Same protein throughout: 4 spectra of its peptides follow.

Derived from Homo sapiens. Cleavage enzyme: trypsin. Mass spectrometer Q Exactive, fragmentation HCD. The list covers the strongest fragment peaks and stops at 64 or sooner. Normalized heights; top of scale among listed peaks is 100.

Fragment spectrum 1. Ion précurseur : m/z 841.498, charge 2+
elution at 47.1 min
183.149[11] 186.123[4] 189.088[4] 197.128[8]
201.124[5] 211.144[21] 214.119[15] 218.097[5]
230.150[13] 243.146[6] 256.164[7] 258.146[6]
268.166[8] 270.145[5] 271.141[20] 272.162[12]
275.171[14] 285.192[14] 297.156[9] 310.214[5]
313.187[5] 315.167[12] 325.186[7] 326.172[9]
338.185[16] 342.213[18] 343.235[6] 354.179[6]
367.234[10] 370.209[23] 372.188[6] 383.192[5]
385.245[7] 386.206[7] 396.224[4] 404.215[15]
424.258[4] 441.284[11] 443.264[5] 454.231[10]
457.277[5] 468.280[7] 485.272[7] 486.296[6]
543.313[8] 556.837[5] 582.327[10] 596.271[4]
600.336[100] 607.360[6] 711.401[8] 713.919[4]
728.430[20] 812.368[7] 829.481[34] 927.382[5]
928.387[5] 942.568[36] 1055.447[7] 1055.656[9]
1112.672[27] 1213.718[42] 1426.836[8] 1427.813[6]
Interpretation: GVVGGVTGIITKPVEGAK
ID confidence: 99%
Annotation: y3 +GAK 275.171 | y4 +E 404.215 | y6 +PV 600.336 | y7 +K 728.430 | y8 +T 829.481 | y9 +I 942.568 | y10 +I 1055.656 | y11 +G 1112.672 | y11(2+) 556.837 | y12 +T 1213.718 | y12(2+) 607.360 | y15 +GGV 1426.836 | y15(2+) 713.919 | b3 +GVV 256.164 | b4 +G 313.187 | b5 +G 370.209 | y2-NH3 201.124 | y3-NH3 258.146 | y4-H2O 386.206 | y5-H2O 485.272 | y6-H2O 582.327 | y7-NH3 711.401 | a4 285.192 | a5 342.213 | int. PV 197.128 | int. VGG 214.119 | int. TK 230.150 | int. TGI 272.162 | int. GGVT 315.167 | int. PVE 326.172 | int. ITK 343.235 | int. PVEG 383.192 | int. TGII 385.245 | int. PVEGA 454.231

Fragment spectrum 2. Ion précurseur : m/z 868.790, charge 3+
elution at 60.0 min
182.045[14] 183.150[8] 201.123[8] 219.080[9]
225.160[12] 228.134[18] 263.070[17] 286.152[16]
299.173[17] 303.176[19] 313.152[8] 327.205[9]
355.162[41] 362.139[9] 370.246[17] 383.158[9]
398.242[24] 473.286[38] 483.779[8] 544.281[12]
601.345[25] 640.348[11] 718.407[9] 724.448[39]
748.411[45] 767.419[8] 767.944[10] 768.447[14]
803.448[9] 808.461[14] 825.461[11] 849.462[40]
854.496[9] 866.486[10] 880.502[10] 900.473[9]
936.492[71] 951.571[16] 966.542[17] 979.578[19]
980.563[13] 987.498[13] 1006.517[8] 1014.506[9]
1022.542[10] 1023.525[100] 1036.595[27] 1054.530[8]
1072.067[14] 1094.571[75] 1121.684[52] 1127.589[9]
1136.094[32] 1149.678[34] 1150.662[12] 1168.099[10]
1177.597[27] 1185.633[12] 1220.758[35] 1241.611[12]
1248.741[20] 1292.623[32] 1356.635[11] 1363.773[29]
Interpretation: GLVGAVARPTGGIVDM[Oxidation]ASSTFQGIQR
ID confidence: 99%
Annotation: y2 +QR 303.176 | y4 +GI 473.286 | y5 +Q 601.345 | y6 +F 748.411 | y7 +T 849.462 | y8 +S 936.492 | y9 +S 1023.525 | y10 +A 1094.571 | y11 +M[Oxidation] 1241.611 | y12 +D 1356.635 | y20(2+) 1054.530 | y23(2+) +GAV 1168.099 | b4 327.205 | b5 +A 398.242 | b8 +VAR 724.448 | b11 +PTG 979.578 | b12 +G 1036.595 | b13 +I 1149.678 | b14 +V 1248.741 | b15 +D 1363.773 | y2-NH3 286.152 | y11-CH4SO 1177.597 | y12-CH4SO 1292.623 | y20-CH4SO(2+) 1022.542 | y23-CH4SO(2+) 1136.094 | a5 370.246 | a11 951.571 | a13 1121.684 | a14 1220.758 | int. M[Oxidation]A 219.080 | int. VGA 228.134 | int. DM[Oxidation] 263.070 | int. QGI 299.173 | int. PTGG 313.152 | int. VDM[Oxidation] 362.139

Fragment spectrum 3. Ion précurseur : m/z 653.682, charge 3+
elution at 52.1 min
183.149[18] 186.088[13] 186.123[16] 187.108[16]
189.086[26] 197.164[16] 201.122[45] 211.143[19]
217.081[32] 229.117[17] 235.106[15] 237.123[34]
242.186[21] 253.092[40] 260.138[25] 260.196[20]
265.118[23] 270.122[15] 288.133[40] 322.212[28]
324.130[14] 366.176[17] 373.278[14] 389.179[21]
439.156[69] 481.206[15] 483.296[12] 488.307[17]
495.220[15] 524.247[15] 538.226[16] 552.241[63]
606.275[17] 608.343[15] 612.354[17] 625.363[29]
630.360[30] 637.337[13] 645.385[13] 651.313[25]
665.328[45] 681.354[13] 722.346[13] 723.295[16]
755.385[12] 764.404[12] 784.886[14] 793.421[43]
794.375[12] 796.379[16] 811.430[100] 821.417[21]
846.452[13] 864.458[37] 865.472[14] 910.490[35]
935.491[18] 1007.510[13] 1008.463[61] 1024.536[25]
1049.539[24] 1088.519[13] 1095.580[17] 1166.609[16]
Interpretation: KLTWTYAANVGEHDLLK
ID confidence: 99%
Annotation: y2 +LK 260.196 | y3 +L 373.278 | y4 +D 488.307 | y5 +H 625.363 | y7 +GE 811.430 | y8 +V 910.490 | y9 +N 1024.536 | y10 +A 1095.580 | y11 +A 1166.609 | b2 +KL 242.186 | b5 +TWT 630.360 | b6 +Y 793.421 | b7 +A 864.458 | b8 +A 935.491 | b9 +N 1049.539 | y5-NH3 608.343 | y9-NH3 1007.510 | b5-H2O 612.354 | b7-H2O 846.452 | b14-H2O(2+) 784.886 | int. GEH 324.130 | int. HDL 366.176 | int. TWT 389.179 | int. GEHD 439.156 | int. EHDL 495.220 | int. TWTY 552.241

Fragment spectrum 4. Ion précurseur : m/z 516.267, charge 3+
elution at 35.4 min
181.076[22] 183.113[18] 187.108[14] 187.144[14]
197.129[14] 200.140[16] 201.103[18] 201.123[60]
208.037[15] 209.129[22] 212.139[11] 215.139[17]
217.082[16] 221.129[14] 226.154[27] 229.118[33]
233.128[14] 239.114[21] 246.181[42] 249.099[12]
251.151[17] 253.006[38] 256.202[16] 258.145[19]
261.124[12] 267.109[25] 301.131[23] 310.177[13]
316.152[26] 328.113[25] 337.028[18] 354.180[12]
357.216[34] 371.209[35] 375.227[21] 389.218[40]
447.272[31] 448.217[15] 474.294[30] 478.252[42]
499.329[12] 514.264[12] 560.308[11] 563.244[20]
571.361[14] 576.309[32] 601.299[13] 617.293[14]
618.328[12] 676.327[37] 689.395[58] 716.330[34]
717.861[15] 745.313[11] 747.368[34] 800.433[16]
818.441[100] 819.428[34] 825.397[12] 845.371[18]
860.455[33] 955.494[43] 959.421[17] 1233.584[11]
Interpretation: ISLDYHEIEGSKR
ID confidence: 99%
Annotation: y4 447.272 | y5 +E 576.309 | y6 +I 689.395 | y7 +E 818.441 | y8 +H 955.494 | y8(2+) 478.252 | y10 +DY 1233.584 | y10(2+) 617.293 | b2 +IS 201.123 | y7-H2O 800.433 | b2-H2O 183.113 | int. SLD 316.152

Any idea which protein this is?
Intermembrane lipid transfer protein VPS13C (VPS13C, Q709C8).